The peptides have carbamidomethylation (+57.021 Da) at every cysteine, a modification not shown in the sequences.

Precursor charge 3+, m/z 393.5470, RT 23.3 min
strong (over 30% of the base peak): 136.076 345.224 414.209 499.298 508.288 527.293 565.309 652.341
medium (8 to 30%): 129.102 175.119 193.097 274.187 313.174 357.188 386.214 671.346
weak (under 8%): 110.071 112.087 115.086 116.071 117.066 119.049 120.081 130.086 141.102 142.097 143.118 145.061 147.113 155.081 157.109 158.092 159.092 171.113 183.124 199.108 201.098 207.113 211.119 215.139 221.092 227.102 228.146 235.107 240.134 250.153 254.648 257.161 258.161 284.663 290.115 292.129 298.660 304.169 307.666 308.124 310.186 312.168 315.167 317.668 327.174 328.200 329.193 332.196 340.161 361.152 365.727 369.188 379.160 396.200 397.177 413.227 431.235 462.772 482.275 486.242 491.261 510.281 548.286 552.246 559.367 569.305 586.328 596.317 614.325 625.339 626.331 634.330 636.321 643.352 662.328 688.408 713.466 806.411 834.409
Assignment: RAEGLSGYAVR
Confidence: 99%
Modifications: none
Precursor mass error: -1.0 ppm
Share of listed intensity explained: 87%
Observed mass: 1177.619 Da
Order taken from the database: R1-A2
Peak labels: 112.09: R-NH3 immonium, 117.07: internal SG-CO, 136.08: Y immonium, 143.12: internal GL-CO, 145.06: internal SG, 157.11: y1-H2O, 158.09: y1-NH3, 171.11: internal GL, 175.12: y1, 193.10: internal GY-CO, 207.11: internal YA-CO, 211.12: b2-NH3, 221.09: internal GY, 228.15: b2, 235.11: internal YA, 254.65: y4++, 257.16: y2-NH3, 274.19: y2, 290.12: internal SGY-H2O, 292.13: internal GYA, 298.66: b6-H2O++, 307.67: b6++, 308.12: internal SGY, 315.17: internal GLSG, 317.67: y6-H2O++, 327.17: b7-H2O++, 328.20: y3-NH3, 329.19: a3, 340.16: b3-NH3, 345.22: y3, 357.19: b3, 379.16: internal SGYA, 386.21: a4, 396.20: b4-H2O, 414.21: b4, 491.26: y4-NH3, 499.30: a5, 508.29: y4, 527.29: b5, 548.29: y5-NH3, 565.31: y5, 586.33: a6, 596.32: b6-H2O, 614.33: b6, 634.33: y6-H2O, 643.35: a7, 652.34: y6, 671.35: b7, 806.41: a8, 834.41: b8

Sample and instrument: The technique used to fragment the peptides was HCD. Origin: chemical peptide synthesis.